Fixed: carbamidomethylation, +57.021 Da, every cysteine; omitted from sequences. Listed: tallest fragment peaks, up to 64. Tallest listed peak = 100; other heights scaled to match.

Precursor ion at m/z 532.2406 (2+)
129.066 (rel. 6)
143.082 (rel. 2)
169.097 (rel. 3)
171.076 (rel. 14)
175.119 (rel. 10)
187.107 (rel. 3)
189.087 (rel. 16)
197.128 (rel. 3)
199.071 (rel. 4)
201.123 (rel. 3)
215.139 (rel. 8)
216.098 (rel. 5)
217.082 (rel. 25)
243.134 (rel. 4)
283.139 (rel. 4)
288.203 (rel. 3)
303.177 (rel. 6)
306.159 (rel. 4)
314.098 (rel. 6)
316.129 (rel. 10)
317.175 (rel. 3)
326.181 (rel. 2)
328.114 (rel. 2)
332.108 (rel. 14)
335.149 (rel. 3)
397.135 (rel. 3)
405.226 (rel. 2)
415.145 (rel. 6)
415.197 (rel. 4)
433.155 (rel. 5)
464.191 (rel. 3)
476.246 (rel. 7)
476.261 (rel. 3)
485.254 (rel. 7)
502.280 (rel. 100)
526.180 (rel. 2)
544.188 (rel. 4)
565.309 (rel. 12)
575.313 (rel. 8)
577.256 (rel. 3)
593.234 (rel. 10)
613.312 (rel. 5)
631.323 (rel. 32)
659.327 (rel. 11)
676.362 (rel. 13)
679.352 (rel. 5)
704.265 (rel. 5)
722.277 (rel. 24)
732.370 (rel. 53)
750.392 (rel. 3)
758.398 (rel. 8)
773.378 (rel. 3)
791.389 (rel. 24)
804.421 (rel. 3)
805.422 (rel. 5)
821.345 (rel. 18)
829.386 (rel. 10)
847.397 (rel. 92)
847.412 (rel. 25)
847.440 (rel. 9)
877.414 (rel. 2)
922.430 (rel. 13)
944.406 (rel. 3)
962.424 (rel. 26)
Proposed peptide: TDDTEPVMR - 0.99
Elemental formula: C42H70N12O18S
Share of listed intensity explained: 59%
Bonds covered: 8 of 8
Protein: Adenylate kinase (adk, A0A2X0U0Y8)
Position in protein: 135-143
Species: Schaalia odontolytica
Measured neutral mass: 1062.467 Da
Order not shown by the fragments: none
Fragment annotation: 502.280 y4, 847.397 y7, 732.370 y6, 631.323 y5, 962.424 y8, 217.082 b2, 189.087 a2, 332.108 b3, 829.386 y7-18, 175.119 y1, 485.254 y4-17, 415.145 b4-18, 314.098 b3-18, 613.312 y5-18, 433.155 b4, 199.071 b2-18, 306.159 y2, 544.188 b5-18, 415.197 y7-18^2, 243.134 y4-17^2, 197.128 internal PV, 944.406 y8-18, 405.226 y3

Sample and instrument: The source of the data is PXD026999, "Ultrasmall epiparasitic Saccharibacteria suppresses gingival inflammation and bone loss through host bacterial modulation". The sample was taken from Schaalia odontolytica. The sample: material: cell wall; medium: brain heart infusion (BHI) broth; time: 24 h growth; extract: mutanolysin-released cell wall proteins. Peptides were generated by digestion with trypsin. Source instrument: Orbitrap Fusion.